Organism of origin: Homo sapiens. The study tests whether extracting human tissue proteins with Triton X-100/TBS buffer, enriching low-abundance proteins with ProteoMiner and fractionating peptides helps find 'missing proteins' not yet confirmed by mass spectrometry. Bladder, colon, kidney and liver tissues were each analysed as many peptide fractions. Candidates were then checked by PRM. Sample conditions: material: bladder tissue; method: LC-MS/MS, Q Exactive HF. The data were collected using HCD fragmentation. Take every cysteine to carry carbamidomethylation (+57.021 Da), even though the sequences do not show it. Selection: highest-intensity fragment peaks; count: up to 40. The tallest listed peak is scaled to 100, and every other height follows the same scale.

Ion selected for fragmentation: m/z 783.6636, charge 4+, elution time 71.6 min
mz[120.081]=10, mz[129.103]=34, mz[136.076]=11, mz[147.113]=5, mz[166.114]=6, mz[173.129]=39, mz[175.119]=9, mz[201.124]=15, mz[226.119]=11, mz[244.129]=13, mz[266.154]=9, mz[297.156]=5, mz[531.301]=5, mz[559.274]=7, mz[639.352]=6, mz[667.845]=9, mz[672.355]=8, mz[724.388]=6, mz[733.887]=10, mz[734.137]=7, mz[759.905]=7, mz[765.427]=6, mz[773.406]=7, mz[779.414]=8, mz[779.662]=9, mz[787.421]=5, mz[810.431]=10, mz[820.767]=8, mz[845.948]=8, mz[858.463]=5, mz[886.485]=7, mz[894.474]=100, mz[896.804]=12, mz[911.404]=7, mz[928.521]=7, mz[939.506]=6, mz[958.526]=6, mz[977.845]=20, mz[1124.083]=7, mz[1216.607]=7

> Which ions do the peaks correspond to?
175.119,y1
166.114,y2^2
531.301,y4
266.154,y4^2
667.845,y12^2
724.388,y13^2
759.905,y14^2
810.431,y15^2
845.948,y16^2
894.474,y17^2
958.526,y18^2
639.352,y18^3
820.767,y23^3
858.463,y24^3
896.804,y25^3
939.506,y26^3
977.845,y27^3
201.124,b2
559.274,b5
672.355,b6
773.406,b7
886.485,b8
1216.607,b11
173.129,a2
779.414,precursor-NH3^4
244.129,int(DK)
120.081,F immonium
779.662,precursor-NH3^4 iso1

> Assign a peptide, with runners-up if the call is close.
TVDKDITLTNDKPATAIGVIGNFTDAERR 99%

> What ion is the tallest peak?
The ion y17^2 accounts for m/z 894.474: the last 17 residues (PATAIGVIGNFTDAERR), charge 2+.